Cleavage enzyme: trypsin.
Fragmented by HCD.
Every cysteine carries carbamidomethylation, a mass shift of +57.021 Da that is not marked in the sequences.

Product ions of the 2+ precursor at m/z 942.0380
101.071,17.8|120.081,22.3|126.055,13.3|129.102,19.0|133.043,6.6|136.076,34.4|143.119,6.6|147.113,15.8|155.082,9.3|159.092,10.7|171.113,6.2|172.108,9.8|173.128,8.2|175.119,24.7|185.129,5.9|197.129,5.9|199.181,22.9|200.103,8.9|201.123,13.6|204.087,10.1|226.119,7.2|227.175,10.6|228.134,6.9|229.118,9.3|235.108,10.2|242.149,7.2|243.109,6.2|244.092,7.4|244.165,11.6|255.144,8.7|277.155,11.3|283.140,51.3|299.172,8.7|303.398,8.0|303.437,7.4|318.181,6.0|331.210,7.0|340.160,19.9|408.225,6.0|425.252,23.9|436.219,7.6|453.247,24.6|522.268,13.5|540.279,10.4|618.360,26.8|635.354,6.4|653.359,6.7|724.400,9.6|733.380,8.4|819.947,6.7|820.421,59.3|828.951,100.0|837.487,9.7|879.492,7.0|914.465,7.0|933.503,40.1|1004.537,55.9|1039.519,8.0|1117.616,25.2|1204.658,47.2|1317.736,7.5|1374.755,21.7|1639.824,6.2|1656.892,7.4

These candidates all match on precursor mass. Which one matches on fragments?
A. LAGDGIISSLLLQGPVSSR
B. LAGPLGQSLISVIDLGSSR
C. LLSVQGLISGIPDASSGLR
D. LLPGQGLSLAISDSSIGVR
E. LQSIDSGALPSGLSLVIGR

D
For the b and y ions, the match counts are 3 for A, 7 for B, 4 for C, 14 for D and 2 for E.

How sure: firm, 99%
Fragment matches: [(101.071, "Imm-Q"), (143.119, "internal-GL-CO"), (155.082, "internal-PG"), (171.113, "internal-GL"), (173.128, "internal-LS-CO"), (175.119, "y1"), (185.129, "internal-LA"), (199.181, "a2"), (201.123, "internal-LS"), (227.175, "b2"), (243.109, "internal-GQG"), (283.140, "internal-PGQ"), (299.172, "internal-QGL"), (331.210, "y3"), (340.160, "internal-PGQG"), (453.247, "internal-PGQGL"), (540.279, "internal-PGQGLS"), (618.360, "y6"), (733.380, "y7"), (819.947, "y17-H2O++"), (820.421, "y8"), (828.951, "y17++"), (933.503, "y9"), (1004.537, "y10"), (1117.616, "y11"), (1204.658, "y12"), (1317.736, "y13"), (1374.755, "y14"), (1656.892, "y17")]